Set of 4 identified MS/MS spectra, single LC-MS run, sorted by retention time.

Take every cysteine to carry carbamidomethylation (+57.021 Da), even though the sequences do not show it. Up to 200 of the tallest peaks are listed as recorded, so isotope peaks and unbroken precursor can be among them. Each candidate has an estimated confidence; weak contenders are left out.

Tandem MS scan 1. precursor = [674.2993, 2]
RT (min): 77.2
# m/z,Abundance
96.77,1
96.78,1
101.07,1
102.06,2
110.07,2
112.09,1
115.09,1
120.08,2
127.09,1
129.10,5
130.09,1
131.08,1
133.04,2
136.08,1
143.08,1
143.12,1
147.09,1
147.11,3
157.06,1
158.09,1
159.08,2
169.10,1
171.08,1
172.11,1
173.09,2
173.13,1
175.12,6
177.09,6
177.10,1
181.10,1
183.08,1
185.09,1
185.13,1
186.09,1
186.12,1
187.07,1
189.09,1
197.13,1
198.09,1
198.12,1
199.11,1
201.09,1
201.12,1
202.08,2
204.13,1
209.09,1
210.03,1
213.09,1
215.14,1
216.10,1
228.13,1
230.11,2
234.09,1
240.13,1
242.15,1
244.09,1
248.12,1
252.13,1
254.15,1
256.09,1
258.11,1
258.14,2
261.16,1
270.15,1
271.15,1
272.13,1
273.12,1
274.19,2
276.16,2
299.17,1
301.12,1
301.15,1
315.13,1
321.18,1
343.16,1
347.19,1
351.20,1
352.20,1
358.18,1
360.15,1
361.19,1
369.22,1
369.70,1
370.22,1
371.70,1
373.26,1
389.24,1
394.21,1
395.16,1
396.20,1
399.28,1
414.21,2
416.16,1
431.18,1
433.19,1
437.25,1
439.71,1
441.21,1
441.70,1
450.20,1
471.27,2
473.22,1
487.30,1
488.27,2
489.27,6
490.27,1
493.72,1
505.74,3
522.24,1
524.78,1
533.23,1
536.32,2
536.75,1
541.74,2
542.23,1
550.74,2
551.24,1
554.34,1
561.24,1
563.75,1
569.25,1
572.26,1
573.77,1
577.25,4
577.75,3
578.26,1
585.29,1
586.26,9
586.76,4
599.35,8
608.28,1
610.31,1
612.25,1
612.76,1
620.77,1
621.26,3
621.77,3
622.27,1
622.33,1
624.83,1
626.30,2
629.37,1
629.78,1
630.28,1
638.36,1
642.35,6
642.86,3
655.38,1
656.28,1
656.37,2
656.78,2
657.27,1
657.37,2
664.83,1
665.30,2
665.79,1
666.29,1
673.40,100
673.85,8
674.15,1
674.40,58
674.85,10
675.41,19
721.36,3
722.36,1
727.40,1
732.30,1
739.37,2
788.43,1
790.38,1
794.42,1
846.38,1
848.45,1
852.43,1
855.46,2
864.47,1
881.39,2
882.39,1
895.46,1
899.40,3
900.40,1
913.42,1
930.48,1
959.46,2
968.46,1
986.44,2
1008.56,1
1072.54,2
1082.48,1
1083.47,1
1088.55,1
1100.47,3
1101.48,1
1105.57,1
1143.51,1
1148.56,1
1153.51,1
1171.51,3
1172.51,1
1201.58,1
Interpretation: EAGRPDLCSNASA [99%]
Formula: C52H86N18O22S
Monoisotopic mass: 1346.5885 Da
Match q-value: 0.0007
Fragment matches: 102.06: a1 | 112.09: Imm-R-NH3 | 133.04: Imm-C(cam) | 159.08: y2-H2O | 173.09: a2 | 177.09: y2 | 183.08: b2-H2O | 201.09: b2 | 230.11: a3 | 248.12: y3 | 258.11: b3 | 273.12: internal-SNA | 360.15: internal-SNAS | 361.19: b7-H2O²⁺ | 396.20: b4-H2O | 414.21: b4 | 431.18: y5-H2O | 441.21: b8-H2O²⁺ | 450.20: b8²⁺ | 493.72: b9²⁺ | 536.75: y10-H2O²⁺ | 541.74: b10-H2O²⁺ | 542.23: b10-NH3²⁺ | 550.74: b10²⁺ | 551.24: b10²⁺+i | 577.25: b11-H2O²⁺ | 577.75: b11-H2O²⁺+i | 586.26: b11²⁺ | 586.76: b11²⁺+i | 608.28: b6-H2O | 620.77: b12-H2O²⁺ | 621.26: b12-NH3²⁺ | 626.30: b6 | 629.78: b12²⁺ | 630.28: b12²⁺+i | 665.30: prec-H2O²⁺ | 665.79: prec-NH3²⁺ | 666.29: prec-NH3²⁺+i | 721.36: b7-H2O | 722.36: b7-H2O+i | 739.37: b7 | 881.39: b8-H2O | 882.39: b8-H2O+i | 899.40: b8 | 900.40: b8+i | 986.44: b9 | 1082.48: b10-H2O | 1083.47: b10-H2O+i | 1100.47: b10 | 1101.48: b10+i | 1143.51: a11 | 1153.51: b11-H2O | 1171.51: b11 | 1172.51: b11+i

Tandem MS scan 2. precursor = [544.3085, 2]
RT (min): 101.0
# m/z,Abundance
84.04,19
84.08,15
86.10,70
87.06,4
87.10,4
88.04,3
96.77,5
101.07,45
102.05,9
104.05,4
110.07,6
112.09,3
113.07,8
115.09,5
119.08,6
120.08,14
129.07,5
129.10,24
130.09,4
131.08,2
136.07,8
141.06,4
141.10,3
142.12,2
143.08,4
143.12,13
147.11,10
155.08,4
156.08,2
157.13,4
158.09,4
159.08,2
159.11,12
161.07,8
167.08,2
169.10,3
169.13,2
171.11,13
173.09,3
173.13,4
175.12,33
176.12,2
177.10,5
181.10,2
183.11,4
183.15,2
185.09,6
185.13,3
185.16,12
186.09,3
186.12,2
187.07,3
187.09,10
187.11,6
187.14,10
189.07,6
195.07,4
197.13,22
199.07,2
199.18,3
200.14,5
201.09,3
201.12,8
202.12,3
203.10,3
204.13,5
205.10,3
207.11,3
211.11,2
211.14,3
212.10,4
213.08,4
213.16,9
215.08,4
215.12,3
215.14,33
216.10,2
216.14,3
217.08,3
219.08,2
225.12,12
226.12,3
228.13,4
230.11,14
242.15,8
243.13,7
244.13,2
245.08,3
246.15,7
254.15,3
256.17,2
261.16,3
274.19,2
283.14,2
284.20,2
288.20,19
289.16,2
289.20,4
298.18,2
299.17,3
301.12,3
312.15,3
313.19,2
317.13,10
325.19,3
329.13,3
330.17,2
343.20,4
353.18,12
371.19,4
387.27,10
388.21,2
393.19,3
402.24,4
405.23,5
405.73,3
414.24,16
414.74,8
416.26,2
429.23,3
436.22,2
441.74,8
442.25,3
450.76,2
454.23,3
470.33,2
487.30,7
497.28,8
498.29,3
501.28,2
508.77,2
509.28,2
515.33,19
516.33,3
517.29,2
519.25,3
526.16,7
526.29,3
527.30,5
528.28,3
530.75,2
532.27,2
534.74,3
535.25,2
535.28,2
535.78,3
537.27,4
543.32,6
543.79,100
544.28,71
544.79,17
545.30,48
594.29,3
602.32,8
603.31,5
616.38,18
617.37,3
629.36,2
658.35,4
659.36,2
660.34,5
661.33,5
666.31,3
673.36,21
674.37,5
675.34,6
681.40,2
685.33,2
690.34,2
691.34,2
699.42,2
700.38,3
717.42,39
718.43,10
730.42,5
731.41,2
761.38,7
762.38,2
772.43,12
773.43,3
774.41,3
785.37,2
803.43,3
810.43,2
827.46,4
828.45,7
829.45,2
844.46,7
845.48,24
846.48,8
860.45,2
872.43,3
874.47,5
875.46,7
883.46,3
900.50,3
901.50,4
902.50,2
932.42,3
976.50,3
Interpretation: ELQTTQVLR [99%]
Formula: C46H82N14O16
Monoisotopic mass: 1086.6033 Da
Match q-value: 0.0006
Fragment matches: 84.04: Imm-E-H2O | 86.10: Imm-L/I | 87.10: Imm-L/I+i | 101.07: Imm-Q | 102.05: a1 | 112.09: Imm-R-NH3 | 158.09: y1-NH3 | 175.12: y1 | 176.12: y1+i | 215.14: a2 | 216.14: a2+i | 225.12: b2-H2O | 243.13: b2 | 288.20: y2 | 289.20: y2+i | 343.20: a3 | 353.18: b3-H2O | 371.19: b3 | 387.27: y3 | 414.24: y7-H2O²⁺ | 414.74: y7-H2O²⁺+i | 454.23: b4-H2O | 515.33: y4 | 516.33: y4+i | 616.38: y5 | 699.42: y6-H2O | 717.42: y6 | 718.43: y6+i | 828.45: y7-NH3 | 829.45: y7-NH3+i | 845.48: y7 | 846.48: y7+i
Further peaks fit a co-eluting peptide: GMQVADAQLR, charge 2, m/z 544.78; its peaks: 189.07: b2 | 317.13: b3 | 416.26: y3 | 602.32: y5 | 673.36: y6 | 772.43: y7

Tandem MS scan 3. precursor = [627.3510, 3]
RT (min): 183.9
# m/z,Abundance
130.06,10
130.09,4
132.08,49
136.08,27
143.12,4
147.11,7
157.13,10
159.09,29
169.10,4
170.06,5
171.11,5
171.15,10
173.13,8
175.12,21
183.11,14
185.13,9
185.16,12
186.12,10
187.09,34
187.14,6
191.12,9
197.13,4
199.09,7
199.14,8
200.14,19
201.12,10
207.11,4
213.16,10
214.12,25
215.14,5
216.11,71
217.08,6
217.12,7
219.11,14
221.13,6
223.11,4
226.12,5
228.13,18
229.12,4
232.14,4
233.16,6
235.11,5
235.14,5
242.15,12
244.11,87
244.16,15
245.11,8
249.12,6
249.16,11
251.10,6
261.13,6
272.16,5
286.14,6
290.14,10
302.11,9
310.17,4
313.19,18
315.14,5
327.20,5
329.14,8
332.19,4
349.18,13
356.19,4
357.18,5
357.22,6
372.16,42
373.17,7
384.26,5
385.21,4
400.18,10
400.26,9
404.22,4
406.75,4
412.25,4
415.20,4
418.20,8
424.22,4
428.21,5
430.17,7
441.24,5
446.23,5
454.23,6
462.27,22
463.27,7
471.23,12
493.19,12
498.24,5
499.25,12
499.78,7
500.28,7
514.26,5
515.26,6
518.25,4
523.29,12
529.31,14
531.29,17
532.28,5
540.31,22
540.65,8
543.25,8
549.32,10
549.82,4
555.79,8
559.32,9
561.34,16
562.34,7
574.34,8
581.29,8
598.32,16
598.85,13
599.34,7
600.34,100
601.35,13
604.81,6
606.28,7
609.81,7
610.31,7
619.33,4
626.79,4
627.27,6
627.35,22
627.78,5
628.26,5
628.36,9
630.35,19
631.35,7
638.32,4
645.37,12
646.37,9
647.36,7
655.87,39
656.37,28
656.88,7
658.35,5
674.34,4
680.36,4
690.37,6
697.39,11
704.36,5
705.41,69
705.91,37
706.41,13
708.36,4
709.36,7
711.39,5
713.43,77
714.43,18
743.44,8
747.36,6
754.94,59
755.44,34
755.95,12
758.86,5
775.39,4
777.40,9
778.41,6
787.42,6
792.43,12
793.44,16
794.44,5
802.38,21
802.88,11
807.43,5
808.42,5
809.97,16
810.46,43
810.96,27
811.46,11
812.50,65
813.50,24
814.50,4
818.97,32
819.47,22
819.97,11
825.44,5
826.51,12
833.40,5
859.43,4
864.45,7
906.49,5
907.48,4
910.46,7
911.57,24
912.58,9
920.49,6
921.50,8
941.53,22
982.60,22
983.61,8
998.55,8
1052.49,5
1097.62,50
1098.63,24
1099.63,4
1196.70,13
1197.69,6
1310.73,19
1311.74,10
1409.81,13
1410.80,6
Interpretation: GWQVVNVDAVVIAERPK [99%]
Formula: C85H138N24O24
Monoisotopic mass: 1879.0316 Da
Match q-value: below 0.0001
Fragment matches: 130.09: y1-NH3 | 143.12: internal-AV-CO | 147.11: y1 | 157.13: internal-IA-CO | 159.09: Imm-W | 171.11: internal-AV | 171.15: internal-VV-CO | 185.13: internal-IA | 185.16: internal-VI-CO | 186.12: internal-VN-CO | 199.14: internal-VV | 200.14: internal-QV-CO | 213.16: internal-VI | 214.12: internal-VN | 216.11: a2 | 217.12: a2+i | 228.13: internal-QV | 244.11: b2 | 244.16: y2 | 245.11: b2+i | 286.14: internal-VDA | 313.19: internal-VVN | 315.14: internal-WQ | 327.20: internal-QVV | 329.14: internal-NVD | 357.22: y6²⁺ | 372.16: b3 | 373.17: b3+i | 385.21: internal-VDAV | 400.18: internal-NVDA | 400.26: y3 | 406.75: y7²⁺ | 412.25: internal-VVNV | 428.21: internal-VNVD | 441.24: internal-QVVN | 471.23: b4 | 529.31: y4 | 540.31: y10-H2O²⁺ | 549.32: y10²⁺ | 549.82: y10²⁺+i | 598.85: y11²⁺ | 600.34: y5 | 627.35: prec³⁺ | 647.36: y12-NH3²⁺ | 655.87: y12²⁺ | 656.37: y12²⁺+i | 656.88: y12²⁺+2i | 705.41: y13²⁺ | 705.91: y13²⁺+i | 706.41: y13²⁺+2i | 713.43: y6 | 714.43: y6+i | 754.94: y14²⁺ | 755.44: y14²⁺+i | 755.95: y14²⁺+2i | 809.97: y15-H2O²⁺ | 810.46: y15-NH3²⁺ | 810.96: y15-NH3²⁺+i | 811.46: y15-NH3²⁺+2i | 812.50: y7 | 813.50: y7+i | 818.97: y15²⁺ | 819.47: y15²⁺+i | 819.97: y15²⁺+2i | 911.57: y8 | 912.58: y8+i | 982.60: y9 | 983.61: y9+i | 1097.62: y10 | 1098.63: y10+i | 1099.63: y10+2i | 1196.70: y11 | 1310.73: y12 | 1311.74: y12+i | 1409.81: y13 | 1410.80: y13+i

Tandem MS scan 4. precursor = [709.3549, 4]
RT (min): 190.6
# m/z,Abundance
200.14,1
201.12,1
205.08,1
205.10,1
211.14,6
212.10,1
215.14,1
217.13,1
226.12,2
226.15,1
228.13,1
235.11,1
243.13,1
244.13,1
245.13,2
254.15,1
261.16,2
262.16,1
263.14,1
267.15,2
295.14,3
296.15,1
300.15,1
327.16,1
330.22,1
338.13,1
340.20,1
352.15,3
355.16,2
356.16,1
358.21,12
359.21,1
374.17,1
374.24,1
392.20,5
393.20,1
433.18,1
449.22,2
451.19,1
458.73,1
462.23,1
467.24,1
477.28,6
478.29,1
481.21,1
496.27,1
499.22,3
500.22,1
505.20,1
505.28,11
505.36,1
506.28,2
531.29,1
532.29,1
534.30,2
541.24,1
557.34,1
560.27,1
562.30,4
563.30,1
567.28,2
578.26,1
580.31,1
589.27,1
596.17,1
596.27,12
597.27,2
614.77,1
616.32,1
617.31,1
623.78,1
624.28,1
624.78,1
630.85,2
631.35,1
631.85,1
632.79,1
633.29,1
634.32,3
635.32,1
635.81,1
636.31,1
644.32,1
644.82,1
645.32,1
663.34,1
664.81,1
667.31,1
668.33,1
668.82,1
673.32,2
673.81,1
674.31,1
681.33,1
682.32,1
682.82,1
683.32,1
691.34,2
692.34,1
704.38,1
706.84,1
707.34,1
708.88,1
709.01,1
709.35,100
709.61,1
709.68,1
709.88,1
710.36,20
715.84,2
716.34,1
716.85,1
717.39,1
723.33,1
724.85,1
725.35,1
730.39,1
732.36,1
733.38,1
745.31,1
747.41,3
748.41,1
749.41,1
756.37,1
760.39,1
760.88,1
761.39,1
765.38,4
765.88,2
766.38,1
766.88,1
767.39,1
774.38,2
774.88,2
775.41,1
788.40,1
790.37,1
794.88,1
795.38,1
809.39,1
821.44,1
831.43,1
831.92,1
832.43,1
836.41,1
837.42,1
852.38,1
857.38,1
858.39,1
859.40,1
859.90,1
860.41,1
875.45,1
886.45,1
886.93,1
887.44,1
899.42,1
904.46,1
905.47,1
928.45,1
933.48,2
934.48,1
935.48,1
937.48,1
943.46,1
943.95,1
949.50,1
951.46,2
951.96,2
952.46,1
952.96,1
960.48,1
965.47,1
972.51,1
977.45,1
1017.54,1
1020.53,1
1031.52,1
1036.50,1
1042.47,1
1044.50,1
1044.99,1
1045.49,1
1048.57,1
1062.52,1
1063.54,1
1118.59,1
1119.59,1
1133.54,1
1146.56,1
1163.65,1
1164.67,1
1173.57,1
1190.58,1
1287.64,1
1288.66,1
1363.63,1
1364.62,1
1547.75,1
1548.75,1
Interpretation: AIPNTHLVM[Oxidation]HGSSSVPQEWLEMINK [90%]
Formula: C124H196N34O38S2
Monoisotopic mass: 2833.3891 Da
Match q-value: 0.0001
Fragment matches: 244.13: y2-NH3 | 261.16: y2 | 262.16: y2+i | 355.16: internal-PQE | 356.16: internal-PQE+i | 374.24: y3 | 458.73: y7-NH3²⁺ | 467.24: y7²⁺ | 505.28: y4 | 506.28: y4+i | 541.24: internal-PQEW | 616.32: b6-H2O | 617.31: b6-NH3 | 634.32: b6 | 635.32: b6+i | 635.81: y10-NH3²⁺ | 636.31: y10-NH3²⁺+i | 644.32: y10²⁺ | 644.82: y10²⁺+i | 645.32: y10²⁺+2i | 681.33: b13²⁺ | 709.35: prec⁴⁺ | 709.61: prec⁴⁺+i | 715.84: b14-H2O²⁺ | 716.34: b14-H2O²⁺+i | 716.85: b14-H2O²⁺+2i | 724.85: b14²⁺ | 725.35: b14²⁺+i | 730.39: b7-NH3 | 747.41: b7 | 748.41: b7+i | 749.41: b7+2i | 765.38: b15-H2O²⁺ | 765.88: b15-H2O²⁺+i | 766.38: b15-H2O²⁺+2i | 766.88: b15-H2O²⁺+3i | 774.38: b15²⁺ | 774.88: b15²⁺+i | 886.93: b17²⁺ | 887.44: b17²⁺+i | 933.48: y7 | 934.48: y7+i | 935.48: y7+2i | 951.46: b18²⁺ | 951.96: b18²⁺+i | 952.46: b18²⁺+2i | 952.96: b18²⁺+3i | 1044.50: b19²⁺ | 1045.49: y8-NH3 | 1062.52: y8 | 1173.57: y9-NH3 | 1190.58: y9 | 1287.64: y10 | 1547.75: b15 | 1548.75: b15+i

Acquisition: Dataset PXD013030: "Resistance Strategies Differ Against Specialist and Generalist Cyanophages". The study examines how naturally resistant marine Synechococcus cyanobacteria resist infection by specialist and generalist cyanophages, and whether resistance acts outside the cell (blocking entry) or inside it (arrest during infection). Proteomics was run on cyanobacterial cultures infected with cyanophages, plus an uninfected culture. Conditions of this sample: organism: Synechococcus; treatment: cyanophage infection. Cleaved with trypsin. Acquisition: HCD on Q Exactive.